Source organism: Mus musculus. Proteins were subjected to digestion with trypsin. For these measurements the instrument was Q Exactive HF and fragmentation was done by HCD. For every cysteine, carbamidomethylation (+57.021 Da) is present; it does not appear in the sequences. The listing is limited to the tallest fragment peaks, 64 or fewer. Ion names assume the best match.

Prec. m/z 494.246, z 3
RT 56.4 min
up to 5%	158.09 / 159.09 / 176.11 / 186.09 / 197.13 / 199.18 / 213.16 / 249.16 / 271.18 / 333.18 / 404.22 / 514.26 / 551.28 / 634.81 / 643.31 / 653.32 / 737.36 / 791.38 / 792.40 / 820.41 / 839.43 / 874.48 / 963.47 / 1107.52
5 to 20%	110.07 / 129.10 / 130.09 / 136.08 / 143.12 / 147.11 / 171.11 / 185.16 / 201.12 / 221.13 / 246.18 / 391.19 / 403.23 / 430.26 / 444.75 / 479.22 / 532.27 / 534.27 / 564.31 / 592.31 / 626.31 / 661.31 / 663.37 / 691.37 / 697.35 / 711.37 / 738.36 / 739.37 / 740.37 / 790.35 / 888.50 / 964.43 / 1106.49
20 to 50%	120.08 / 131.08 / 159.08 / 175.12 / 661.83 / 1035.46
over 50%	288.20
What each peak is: none made
ID: unknown
Observed mass: 1479.716 Da